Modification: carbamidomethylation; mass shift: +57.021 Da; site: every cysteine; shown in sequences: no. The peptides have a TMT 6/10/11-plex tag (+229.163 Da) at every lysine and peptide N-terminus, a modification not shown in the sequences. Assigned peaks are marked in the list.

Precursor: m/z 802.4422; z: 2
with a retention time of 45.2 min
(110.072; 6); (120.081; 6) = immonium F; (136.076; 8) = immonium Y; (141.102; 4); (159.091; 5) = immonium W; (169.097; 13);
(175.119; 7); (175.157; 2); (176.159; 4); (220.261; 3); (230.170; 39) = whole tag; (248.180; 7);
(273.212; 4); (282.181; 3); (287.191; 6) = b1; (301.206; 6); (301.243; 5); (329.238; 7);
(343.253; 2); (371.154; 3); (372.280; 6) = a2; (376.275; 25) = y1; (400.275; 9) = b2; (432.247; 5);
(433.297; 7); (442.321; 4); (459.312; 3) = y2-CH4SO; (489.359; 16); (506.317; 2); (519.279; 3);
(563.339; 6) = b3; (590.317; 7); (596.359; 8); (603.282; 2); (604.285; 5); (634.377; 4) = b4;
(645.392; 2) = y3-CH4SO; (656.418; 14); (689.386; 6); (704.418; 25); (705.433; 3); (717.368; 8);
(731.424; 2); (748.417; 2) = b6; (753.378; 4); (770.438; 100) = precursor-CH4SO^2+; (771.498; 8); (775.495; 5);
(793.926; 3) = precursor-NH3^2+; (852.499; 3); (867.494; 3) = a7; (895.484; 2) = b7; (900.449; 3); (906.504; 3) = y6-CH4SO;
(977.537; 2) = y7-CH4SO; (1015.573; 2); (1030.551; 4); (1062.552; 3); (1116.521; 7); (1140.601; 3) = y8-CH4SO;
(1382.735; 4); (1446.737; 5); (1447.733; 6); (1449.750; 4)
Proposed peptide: GLYAGGFWM[Oxidation]K
Match confidence: near certain
PTMs: oxidation on M9
Monoisotopic mass: 1602.8634 Da
Bonds covered: 7 of 9
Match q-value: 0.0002
Neutral mass: 1602.870 Da
Stretches of unproven order: W8-M9

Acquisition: Source organism: Oceanidesulfovibrio marinus. Sample conditions: run type: fraction series; strain: CS1; material: cells. Proteolysis was carried out with trypsin. Spectra were acquired by HCD fragmentation; the instrument was Q Exactive Plus.